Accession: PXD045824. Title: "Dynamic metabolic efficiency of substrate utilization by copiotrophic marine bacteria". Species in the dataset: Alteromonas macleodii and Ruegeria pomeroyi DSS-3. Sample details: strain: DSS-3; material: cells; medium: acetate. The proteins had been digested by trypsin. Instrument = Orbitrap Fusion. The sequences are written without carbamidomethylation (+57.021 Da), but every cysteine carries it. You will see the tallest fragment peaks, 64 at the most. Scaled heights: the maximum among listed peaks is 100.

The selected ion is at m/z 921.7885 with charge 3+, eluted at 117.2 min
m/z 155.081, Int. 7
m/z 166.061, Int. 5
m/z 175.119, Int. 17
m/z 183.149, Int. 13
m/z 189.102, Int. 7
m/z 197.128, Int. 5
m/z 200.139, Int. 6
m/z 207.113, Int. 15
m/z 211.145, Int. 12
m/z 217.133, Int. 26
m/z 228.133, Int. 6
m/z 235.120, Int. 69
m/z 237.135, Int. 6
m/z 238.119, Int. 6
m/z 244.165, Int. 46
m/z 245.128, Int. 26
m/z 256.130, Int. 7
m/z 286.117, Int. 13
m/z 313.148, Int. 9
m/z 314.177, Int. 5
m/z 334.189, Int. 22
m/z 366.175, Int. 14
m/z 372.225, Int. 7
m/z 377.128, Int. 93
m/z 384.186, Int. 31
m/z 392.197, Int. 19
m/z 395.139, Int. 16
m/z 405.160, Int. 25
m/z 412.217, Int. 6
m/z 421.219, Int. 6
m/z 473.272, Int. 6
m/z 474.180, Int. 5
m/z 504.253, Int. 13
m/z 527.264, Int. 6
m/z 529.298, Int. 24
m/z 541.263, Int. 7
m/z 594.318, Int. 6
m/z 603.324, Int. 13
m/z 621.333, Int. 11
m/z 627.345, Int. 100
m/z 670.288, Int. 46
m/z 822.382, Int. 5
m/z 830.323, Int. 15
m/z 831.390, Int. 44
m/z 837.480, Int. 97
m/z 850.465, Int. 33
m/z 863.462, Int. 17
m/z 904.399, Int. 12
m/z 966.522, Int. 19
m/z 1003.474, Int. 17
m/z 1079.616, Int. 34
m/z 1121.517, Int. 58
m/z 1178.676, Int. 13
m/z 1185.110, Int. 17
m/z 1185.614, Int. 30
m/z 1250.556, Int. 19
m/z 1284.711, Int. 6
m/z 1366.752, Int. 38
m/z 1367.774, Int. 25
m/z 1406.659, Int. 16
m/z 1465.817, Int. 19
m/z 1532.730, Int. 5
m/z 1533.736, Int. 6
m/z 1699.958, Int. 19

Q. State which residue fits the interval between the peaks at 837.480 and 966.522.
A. For a gap of 129.042, the match is glutamate (E), with residue mass 129.043.

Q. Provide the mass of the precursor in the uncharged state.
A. The neutral mass is 2762.344 Da, from (m/z − 1.00728) × 3.

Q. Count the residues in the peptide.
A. 25 amino acid residues.

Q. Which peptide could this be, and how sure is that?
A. FSCPFFYDPHVSTVIEPLPGTGAPK
Confidence in the match: very high

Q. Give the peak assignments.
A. 244.165 is y2 +PK, 372.225 is y4 +GA, 473.272 is y5 +T, 237.135 is y5++, 627.345 is y7 +PG, 314.177 is y7++, 837.480 is y9 +PL, 966.522 is y10 +E, 1079.616 is y11 +I, 1178.676 is y12 +V, 1366.752 is y14 +ST, 1465.817 is y15 +V, 1699.958 is y17 +PH, 850.465 is y17++, 1185.110 is y22++, 395.139 is b3 +FSC, 228.133 is y5-H2O++, 377.128 is b3-H2O, 474.180 is b4-H2O, 1003.474 is b17-H2O++, 207.113 is a2, 155.081 is internal PG, 183.149 is internal PL-CO, 211.145 is internal PL, 217.133 is internal PF-CO, 235.120 is internal PH, 238.119 is internal PGT-H2O, 245.128 is internal PF, 256.130 is internal PGT, 313.148 is internal PGTG, 334.189 is internal PHV, 384.186 is internal PGTGA, 392.197 is internal PFF, 405.160 is internal CPF, 421.219 is internal PHVS, 621.333 is internal PHVSTV, 670.288 is internal PFFYD, 1185.614 is y22++ iso1

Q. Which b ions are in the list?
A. b3.

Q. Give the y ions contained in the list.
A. y2, y4, y5, y7, y9, y10, y11, y12, y14, y15, y17 and y22.

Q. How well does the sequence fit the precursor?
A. Calculated m/z: 921.7878; error: +0.8 ppm.

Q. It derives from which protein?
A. 2-oxoglutarate-dependent ethylene/succinate-forming enzyme (SPO2669, Q5LQ27, Ruegeria pomeroyi), residues 262 to 286.